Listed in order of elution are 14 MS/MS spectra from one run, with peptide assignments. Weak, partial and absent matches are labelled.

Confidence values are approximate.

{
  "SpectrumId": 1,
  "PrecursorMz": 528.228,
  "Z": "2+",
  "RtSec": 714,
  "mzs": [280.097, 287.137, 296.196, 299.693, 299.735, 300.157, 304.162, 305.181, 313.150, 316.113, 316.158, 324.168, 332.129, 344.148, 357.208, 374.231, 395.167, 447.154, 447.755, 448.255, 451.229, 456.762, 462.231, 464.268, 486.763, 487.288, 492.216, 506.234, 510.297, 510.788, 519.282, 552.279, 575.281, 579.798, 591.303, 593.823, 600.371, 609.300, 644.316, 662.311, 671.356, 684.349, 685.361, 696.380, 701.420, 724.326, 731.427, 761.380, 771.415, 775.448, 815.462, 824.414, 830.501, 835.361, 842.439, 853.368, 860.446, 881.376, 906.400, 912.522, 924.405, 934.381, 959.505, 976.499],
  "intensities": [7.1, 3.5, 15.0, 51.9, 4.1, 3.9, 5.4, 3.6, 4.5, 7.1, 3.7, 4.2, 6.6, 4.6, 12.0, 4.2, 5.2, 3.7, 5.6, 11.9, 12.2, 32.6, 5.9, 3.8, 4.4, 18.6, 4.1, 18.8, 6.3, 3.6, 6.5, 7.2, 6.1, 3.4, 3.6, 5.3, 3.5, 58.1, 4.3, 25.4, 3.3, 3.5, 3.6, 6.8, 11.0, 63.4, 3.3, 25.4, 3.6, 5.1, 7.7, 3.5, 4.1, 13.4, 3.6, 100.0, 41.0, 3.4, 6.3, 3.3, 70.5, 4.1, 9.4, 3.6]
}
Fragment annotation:
304.162 y(2)
451.229 y(3)
552.279 y(4)
609.300 y(5)
724.326 y(6)
853.368 y(7)
924.405 y(8)
332.129 b(3)
447.154 b(4)
287.137 y(2)-17
835.361 y(7)-18
906.400 y(8)-18
316.113 AED internal
Possible sequences:
1. MAEDGTFER: firm
Chemical formula: C43H66N12O17S
Calculated monoisotopic mass: 1054.4390 Da
Backbone bonds with an ion: 7 of 8

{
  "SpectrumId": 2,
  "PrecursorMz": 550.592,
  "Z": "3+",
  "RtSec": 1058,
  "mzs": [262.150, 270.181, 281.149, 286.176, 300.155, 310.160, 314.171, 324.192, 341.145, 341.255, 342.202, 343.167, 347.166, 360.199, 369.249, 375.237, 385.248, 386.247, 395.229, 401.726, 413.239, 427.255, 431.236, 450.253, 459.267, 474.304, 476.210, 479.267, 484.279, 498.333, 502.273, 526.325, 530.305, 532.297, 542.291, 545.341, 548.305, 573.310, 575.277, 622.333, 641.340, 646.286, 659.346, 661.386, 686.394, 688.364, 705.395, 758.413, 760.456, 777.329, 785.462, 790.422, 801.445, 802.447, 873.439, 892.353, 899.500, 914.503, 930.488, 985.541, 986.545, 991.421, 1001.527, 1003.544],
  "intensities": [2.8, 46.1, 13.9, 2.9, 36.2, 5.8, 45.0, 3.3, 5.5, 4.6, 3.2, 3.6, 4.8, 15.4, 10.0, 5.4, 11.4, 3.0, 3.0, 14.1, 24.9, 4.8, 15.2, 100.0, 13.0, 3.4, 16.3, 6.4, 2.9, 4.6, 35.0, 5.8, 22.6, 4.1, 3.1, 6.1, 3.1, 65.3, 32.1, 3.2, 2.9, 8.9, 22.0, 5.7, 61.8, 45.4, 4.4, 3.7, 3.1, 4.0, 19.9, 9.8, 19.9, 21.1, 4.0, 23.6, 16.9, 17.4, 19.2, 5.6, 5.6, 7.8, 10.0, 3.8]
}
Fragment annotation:
360.199 y(3)
459.267 y(4)
530.305 y(5)
659.346 y(6)
758.413 y(7)
873.439 y(8)
646.286 b(6)
777.329 b(7)
892.353 b(8)
991.421 b(9)
641.340 y(6)-18
Possible sequences:
1. KGEMEAMDVEAVNAR: good
Chemical formula: C66H112N20O25S2
Calculated monoisotopic mass: 1648.7549 Da
Backbone bonds with an ion: 7 of 14

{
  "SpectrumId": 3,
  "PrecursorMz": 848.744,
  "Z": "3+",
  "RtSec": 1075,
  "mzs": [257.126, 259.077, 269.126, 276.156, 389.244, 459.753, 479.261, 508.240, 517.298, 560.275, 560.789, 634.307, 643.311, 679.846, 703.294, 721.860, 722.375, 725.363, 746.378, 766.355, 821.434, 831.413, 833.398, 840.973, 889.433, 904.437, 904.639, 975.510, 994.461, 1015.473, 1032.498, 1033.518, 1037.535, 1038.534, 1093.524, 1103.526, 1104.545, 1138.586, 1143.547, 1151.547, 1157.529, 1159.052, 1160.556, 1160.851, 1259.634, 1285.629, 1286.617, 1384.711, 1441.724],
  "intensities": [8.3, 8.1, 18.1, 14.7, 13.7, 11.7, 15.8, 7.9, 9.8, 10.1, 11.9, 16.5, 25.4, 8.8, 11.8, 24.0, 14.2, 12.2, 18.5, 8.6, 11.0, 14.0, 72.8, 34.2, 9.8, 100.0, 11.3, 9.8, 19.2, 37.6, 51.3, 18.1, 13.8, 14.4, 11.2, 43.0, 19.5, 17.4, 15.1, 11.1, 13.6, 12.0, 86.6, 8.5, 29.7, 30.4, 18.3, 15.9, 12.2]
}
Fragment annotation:
276.156 y(2)
389.244 y(3)
517.298 y(4)
746.378 y(6)
833.398 y(7)
904.437 y(8)
1032.498 y(9)
1103.526 y(10)
1160.556 y(11)
1259.634 y(12)
1159.052 y(22)^2+
1037.535 b(10)
1138.586 b(11)
1285.629 b(12)
643.311 b(12)^2+
1384.711 b(13)
1441.724 b(14)
1015.473 y(9)-17
508.240 y(9)-17^2+
1143.547 y(11)-17
479.261 b(5)-17
560.789 b(11)-18^2+
634.307 b(12)-18^2+
257.126 GAQ internal
269.126 PGN internal
1038.534 b(10) 13C
Possible sequences:
1. VKPGNPLDTDTM[+15.9949]VGAQASNDQLEK: firm
Chemical formula: C105H174N30O41S
Calculated monoisotopic mass: 2543.2173 Da
Backbone bonds with an ion: 13 of 23

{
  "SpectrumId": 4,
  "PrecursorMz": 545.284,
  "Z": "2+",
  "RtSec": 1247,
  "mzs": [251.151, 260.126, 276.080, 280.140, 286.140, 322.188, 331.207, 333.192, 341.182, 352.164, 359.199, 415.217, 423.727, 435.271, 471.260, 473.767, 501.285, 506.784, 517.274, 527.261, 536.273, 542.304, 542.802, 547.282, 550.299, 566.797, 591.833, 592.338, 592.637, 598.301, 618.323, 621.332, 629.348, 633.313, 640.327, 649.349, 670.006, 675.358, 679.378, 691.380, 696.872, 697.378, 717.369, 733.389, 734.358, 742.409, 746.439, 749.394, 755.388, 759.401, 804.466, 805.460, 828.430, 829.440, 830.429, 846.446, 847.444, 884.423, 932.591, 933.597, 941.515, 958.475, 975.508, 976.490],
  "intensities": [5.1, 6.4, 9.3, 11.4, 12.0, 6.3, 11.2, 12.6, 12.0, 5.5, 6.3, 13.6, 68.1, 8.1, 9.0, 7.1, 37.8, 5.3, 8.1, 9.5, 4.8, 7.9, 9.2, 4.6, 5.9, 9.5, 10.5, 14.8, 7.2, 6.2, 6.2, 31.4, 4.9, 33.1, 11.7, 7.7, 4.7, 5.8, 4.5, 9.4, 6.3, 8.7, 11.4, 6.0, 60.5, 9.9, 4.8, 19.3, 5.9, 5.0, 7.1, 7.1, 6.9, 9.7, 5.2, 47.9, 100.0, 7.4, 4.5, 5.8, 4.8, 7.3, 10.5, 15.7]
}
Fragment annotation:
633.313 y(5)
734.358 y(6)
847.444 y(7)
976.490 y(8)
829.440 y(7)-18
830.429 y(7)-17
415.217 y(7)-18^2+
958.475 y(8)-18
536.273 precursor-18^2+
Possible sequences:
1. LELTSGWQR: good
Chemical formula: C48H76N14O15
Calculated monoisotopic mass: 1088.5615 Da
Backbone bonds with an ion: 4 of 8
Likely also present: GIDVHTGSAVEKVEHTADGVR/4 at m/z 545.03, with b(3) 286.140, y(3) 331.207, y(5) 517.274, y(6) 618.323, y(8) 884.423

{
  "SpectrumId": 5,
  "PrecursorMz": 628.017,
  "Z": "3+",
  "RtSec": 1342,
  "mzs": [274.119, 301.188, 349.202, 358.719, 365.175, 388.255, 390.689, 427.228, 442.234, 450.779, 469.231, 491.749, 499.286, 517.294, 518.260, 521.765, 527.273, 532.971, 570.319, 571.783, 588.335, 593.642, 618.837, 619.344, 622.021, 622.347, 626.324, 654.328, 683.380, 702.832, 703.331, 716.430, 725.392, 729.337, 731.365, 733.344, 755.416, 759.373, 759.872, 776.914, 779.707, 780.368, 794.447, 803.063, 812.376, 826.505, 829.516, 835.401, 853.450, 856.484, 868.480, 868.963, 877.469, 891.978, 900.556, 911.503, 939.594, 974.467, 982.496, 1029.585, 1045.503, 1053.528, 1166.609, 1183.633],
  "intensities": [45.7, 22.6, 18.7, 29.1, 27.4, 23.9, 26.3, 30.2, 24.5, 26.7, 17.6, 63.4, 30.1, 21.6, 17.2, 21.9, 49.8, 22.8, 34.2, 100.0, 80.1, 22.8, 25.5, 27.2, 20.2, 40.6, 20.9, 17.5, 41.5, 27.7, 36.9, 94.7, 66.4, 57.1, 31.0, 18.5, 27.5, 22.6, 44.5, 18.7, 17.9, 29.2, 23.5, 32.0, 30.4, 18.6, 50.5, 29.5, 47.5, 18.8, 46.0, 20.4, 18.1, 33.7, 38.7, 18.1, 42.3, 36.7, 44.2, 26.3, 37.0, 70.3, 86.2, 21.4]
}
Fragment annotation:
388.255 y(4)
517.294 y(5)
588.335 y(6)
716.430 y(7)
358.719 y(7)^2+
829.516 y(8)
900.556 y(9)
450.779 y(9)^2+
1029.585 y(10)
532.971 y(15)^3+
856.484 y(16)^2+
891.978 y(17)^2+
442.234 b(4)
626.324 b(6)
725.392 b(7)
853.450 b(8)
427.228 b(8)^2+
982.496 b(9)
491.749 b(9)^2+
1053.528 b(10)
527.273 b(10)^2+
1166.609 b(11)
683.380 b(13)^2+
868.480 b(17)^2+
499.286 y(5)-18
570.319 y(6)-18
518.260 b(10)-18^2+
622.021 precursor-18^3+
622.347 precursor-17^3+
Possible sequences:
1. VADRPSVQEALKAEGLAK: firm
Chemical formula: C81H140N24O27
Calculated monoisotopic mass: 1881.0320 Da
Backbone bonds with an ion: 14 of 17

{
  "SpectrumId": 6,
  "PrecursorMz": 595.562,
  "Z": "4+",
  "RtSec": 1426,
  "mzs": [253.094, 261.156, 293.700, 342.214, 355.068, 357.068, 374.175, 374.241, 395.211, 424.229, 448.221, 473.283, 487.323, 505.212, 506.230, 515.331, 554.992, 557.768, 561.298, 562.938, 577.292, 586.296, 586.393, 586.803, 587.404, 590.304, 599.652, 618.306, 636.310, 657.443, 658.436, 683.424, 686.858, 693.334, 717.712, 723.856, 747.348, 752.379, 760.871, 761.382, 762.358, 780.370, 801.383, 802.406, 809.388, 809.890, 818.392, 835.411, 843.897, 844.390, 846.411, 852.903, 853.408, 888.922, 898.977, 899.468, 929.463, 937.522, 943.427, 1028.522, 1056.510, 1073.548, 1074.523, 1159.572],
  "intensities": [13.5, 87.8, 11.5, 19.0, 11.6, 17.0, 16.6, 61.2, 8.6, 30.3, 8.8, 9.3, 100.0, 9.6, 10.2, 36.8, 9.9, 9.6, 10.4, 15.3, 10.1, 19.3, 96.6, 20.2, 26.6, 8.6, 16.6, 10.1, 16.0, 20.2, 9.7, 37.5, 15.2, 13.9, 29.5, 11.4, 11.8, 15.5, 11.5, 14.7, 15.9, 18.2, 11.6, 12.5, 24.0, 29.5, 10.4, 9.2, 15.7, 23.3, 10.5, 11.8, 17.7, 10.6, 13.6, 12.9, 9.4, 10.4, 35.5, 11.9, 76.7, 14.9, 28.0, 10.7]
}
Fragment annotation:
261.156 y(2)
374.241 y(3)
487.323 y(4)
586.393 y(5)
293.700 y(5)^2+
717.712 y(20)^3+
1074.523 b(10)
818.392 b(15)^2+
424.229 b(4)-18
636.310 b(6)-18
693.334 b(7)-18
780.370 b(8)-18
943.427 b(9)-18
1056.510 b(10)-18
723.856 b(13)-18^2+
809.388 b(15)-18^2+
852.903 b(16)-18^2+
888.922 b(17)-17^2+
448.221 KFDG internal
809.890 b(15)-18^2+ 13C
853.408 b(16)-18^2+ 13C
Possible sequences:
1. EVGRPDGSYIKFDGNSAVLINK: good
Chemical formula: C105H167N29O34
Calculated monoisotopic mass: 2378.2230 Da
Backbone bonds with an ion: 7 of 21

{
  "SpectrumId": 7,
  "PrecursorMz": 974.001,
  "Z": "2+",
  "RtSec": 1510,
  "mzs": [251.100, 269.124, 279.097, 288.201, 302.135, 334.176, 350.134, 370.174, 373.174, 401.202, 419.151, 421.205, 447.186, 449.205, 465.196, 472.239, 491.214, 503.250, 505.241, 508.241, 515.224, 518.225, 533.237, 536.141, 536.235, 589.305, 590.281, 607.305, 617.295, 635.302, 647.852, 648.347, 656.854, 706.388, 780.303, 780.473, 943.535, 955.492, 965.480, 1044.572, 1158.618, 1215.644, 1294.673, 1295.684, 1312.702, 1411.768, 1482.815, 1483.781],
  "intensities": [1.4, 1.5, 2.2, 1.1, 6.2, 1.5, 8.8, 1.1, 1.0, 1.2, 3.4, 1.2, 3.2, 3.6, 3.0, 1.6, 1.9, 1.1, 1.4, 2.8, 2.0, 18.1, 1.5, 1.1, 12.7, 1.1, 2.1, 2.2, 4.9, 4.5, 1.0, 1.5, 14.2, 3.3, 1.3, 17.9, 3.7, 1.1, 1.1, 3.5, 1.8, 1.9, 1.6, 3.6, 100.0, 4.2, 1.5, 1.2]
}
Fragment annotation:
288.201 y(2)
780.473 y(8)
943.535 y(9)
1044.572 y(10)
1158.618 y(11)
1215.644 y(12)
1312.702 y(13)
656.854 y(13)^2+
1411.768 y(14)
706.388 y(14)^2+
1482.815 y(15)
302.135 b(3)
465.196 b(4)
536.235 b(5)
635.302 b(6)
1295.684 y(13)-17
647.852 y(13)-18^2+
648.347 y(13)-17^2+
447.186 b(4)-18
518.225 b(5)-18
617.295 b(6)-18
508.241 a(5)
607.305 a(6)
965.480 precursor-17^2+
251.100 DY-28 internal
269.124 PGN internal
279.097 DY internal
334.176 YAV internal
350.134 DYA internal
370.174 PGNT internal
449.205 VDYA internal
533.237 PGNTY internal
Possible sequences:
1. SVDYAVPGNTYPGPVAAIR: firm
Chemical formula: C88H135N23O27
Calculated monoisotopic mass: 1945.9898 Da
Backbone bonds with an ion: 10 of 18

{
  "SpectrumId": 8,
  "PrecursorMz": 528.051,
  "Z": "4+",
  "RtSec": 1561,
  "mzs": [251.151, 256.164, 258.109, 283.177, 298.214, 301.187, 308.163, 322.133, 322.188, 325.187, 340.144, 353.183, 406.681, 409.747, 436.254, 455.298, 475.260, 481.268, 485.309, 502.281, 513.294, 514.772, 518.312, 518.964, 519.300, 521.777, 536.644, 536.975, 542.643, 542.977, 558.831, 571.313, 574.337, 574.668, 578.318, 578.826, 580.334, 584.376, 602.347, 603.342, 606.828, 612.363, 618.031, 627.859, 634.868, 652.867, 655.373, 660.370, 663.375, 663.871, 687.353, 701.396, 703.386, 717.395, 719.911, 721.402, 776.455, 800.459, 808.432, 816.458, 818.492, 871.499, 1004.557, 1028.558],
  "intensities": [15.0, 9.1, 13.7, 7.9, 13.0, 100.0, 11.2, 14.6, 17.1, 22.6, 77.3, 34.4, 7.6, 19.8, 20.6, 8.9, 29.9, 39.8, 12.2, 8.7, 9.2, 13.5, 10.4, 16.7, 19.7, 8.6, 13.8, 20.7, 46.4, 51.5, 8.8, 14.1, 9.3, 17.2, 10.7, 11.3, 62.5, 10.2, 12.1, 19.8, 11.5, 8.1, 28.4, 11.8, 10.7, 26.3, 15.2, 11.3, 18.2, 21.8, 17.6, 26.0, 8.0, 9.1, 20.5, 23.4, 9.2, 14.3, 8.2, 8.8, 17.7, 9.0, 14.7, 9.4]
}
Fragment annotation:
301.187 y(3)
485.309 y(5)
584.376 y(6)
818.492 y(8)
409.747 y(8)^2+
502.281 y(10)^2+
558.831 y(11)^2+
602.347 y(12)^2+
652.867 y(13)^2+
721.402 y(14)^2+
481.268 y(14)^3+
518.964 y(15)^3+
542.643 y(16)^3+
580.334 y(17)^3+
618.031 y(18)^3+
258.109 b(2)
283.177 y(3)-18
353.183 b(3)-18
298.214 ILA internal
322.188 ALH internal
518.312 PHVAI internal
519.300 y(15)^3+ 13C
542.977 y(16)^3+ 13C
Possible sequences:
1. EQILALHTSLNAPHVAIPGK: firm
Chemical formula: C95H157N27O27
Calculated monoisotopic mass: 2108.1742 Da
Backbone bonds with an ion: 13 of 19

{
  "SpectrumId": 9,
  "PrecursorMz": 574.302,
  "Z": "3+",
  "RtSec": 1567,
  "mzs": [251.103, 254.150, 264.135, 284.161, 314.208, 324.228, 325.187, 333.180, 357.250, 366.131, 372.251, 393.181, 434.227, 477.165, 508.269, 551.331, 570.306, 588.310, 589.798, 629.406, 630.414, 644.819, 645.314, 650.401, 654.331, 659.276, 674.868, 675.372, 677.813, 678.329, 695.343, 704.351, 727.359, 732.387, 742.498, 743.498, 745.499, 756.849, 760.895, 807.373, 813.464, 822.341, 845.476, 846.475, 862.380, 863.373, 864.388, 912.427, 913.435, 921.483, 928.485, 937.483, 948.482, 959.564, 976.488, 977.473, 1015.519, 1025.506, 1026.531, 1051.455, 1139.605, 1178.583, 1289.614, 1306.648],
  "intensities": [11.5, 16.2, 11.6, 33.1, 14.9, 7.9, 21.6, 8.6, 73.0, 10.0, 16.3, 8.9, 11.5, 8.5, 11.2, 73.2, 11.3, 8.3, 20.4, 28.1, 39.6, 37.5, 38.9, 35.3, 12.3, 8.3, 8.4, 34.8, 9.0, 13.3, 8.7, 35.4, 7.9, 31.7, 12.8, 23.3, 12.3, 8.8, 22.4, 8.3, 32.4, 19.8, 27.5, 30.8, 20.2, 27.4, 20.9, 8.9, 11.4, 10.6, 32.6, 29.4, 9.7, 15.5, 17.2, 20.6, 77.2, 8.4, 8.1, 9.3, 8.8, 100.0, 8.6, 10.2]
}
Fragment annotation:
357.250 y(3)
551.331 y(5)
650.401 y(6)
813.464 y(7)
928.485 y(8)
1015.519 y(9)
508.269 y(9)^2+
1178.583 y(10)
589.798 y(10)^2+
1306.648 y(11)
704.351 y(12)^2+
760.895 y(13)^2+
314.208 b(3)
1289.614 y(11)-17
644.819 y(11)-18^2+
645.314 y(11)-17^2+
695.343 y(12)-18^2+
251.103 YS internal
366.131 YSD internal
393.181 TQY internal
Possible sequences:
1. SLITQYSDYVGHPIK: firm
Chemical formula: C79H121N19O24
Calculated monoisotopic mass: 1719.8832 Da
Backbone bonds with an ion: 10 of 14

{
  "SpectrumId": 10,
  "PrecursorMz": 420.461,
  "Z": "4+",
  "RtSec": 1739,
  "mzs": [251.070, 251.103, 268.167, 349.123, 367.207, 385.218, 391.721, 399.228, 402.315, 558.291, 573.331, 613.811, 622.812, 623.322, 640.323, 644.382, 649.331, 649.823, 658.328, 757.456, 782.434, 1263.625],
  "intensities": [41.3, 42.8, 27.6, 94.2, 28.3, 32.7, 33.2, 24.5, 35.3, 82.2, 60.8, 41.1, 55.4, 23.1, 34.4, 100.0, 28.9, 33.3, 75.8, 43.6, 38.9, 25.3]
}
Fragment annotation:
385.218 y(3)
782.434 y(6)
391.721 y(6)^2+
558.291 y(9)^2+
622.812 y(10)^2+
658.328 y(11)^2+
367.207 y(3)-18
613.811 y(10)-18^2+
649.331 y(11)-18^2+
649.823 y(11)-17^2+
251.103 SY internal
Possible sequences:
1. LSYAEGFEHFLHTK: good
Chemical formula: C79H111N19O22
Calculated monoisotopic mass: 1677.8151 Da
Backbone bonds with an ion: 5 of 13

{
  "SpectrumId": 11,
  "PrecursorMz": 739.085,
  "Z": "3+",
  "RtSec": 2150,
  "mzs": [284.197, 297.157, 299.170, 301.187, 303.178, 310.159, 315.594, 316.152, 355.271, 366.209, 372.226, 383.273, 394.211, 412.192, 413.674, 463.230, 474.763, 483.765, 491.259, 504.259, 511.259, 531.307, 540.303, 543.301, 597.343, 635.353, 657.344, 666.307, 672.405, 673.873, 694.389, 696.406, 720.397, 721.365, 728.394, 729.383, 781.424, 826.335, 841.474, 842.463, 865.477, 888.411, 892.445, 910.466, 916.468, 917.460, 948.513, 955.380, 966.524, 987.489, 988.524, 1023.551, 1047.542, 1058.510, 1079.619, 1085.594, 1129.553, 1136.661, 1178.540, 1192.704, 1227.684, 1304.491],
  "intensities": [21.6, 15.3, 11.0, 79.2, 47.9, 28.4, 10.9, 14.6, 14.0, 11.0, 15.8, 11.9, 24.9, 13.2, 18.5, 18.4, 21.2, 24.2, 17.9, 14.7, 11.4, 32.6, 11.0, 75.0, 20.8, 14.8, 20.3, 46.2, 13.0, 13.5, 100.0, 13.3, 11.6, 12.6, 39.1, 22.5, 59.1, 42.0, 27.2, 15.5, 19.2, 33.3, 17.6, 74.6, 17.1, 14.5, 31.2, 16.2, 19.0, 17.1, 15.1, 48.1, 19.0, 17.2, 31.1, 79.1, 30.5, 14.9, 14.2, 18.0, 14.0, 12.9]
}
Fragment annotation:
301.187 y(3)
372.226 y(4)
597.343 y(7)
299.170 y(7)^2+
694.389 y(8)
781.424 y(9)
910.466 y(10)
1023.551 y(11)
284.197 b(3)
865.477 b(9)
966.524 b(10)
1079.619 b(11)
1192.704 b(12)
892.445 y(10)-18
948.513 b(10)-18
297.157 GPAA internal
394.211 PGPAA internal
Possible sequences:
1. VALVNDGPVTLLLESPGPAAPKG: firm
Chemical formula: C100H167N25O31
Calculated monoisotopic mass: 2214.2260 Da
Backbone bonds with an ion: 11 of 22

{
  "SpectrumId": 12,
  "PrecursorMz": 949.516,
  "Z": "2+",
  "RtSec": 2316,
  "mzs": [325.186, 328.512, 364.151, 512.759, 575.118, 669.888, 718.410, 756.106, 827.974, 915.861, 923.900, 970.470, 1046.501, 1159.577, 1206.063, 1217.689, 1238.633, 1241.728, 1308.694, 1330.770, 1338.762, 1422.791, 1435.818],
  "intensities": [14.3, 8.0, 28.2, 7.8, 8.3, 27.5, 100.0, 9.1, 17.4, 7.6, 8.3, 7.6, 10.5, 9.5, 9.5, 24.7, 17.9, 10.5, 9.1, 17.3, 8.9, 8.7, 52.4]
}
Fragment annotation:
1241.728 y(11)
1338.762 y(12)
669.888 y(12)^2+
1435.818 y(13)
718.410 y(13)^2+
364.151 b(3)
Possible sequences:
1. TDFVPPPTLAVTEELLR: good
Chemical formula: C87H140N20O27
Calculated monoisotopic mass: 1897.0197 Da
Backbone bonds with an ion: 4 of 16

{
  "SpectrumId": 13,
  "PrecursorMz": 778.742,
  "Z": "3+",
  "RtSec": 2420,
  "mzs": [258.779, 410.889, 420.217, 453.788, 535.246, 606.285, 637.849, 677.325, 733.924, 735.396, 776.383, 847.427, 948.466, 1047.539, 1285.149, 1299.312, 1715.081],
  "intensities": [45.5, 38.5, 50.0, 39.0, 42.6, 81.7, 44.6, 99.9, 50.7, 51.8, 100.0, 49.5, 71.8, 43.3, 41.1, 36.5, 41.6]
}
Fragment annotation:
420.217 y(4)
535.246 y(5)
606.285 y(6)
677.325 y(7)
776.383 y(8)
847.427 y(9)
948.466 y(10)
1047.539 y(11)
Possible sequences:
1. FTLPSNQTLWVVTAVAADTSGR: good
Chemical formula: C104H164N28O33
Calculated monoisotopic mass: 2333.2016 Da
Backbone bonds with an ion: 8 of 21

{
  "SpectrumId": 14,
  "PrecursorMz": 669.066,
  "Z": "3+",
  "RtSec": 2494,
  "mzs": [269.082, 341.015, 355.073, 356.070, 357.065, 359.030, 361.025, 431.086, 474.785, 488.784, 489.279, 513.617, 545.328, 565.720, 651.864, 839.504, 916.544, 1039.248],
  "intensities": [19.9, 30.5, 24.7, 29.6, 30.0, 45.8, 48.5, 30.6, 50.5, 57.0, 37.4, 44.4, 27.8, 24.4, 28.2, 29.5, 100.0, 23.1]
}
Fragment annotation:
916.544 y(8)
839.504 b(9)
488.784 b(10)^2+
545.328 b(11)^2+
Possible sequences:
1. SVSKLPGLGHIPIIGELFK: tentative

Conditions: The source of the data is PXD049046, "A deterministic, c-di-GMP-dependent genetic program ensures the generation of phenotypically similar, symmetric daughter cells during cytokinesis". Species of origin: Myxococcus xanthus. The study asks how the diguanylate cyclase DmxA is recruited to the cell division site in Myxococcus xanthus and how its cytokinesis-timed c-di-GMP burst yields phenotypically similar daughter cells. Proximity labelling with miniTurbo-tagged baits (DmxA, FtsK) versus an sfGFP-miniTurbo control was used in cephalexin-treated cells to find divisome partners. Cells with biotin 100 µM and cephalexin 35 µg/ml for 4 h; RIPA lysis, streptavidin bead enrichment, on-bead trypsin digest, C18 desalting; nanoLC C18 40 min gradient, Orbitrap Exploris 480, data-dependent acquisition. Sample details: material: cells; treatment: biotin 100 µM and cephalexin 35 µg/ml; time: 4 h; medium: 1% CTT liquid medium; extract: streptavidin enrichment of biotinylated proteins, on-bead tryptic digest. Digestion was done with trypsin. Run on Orbitrap Exploris 480, fragmented with HCD.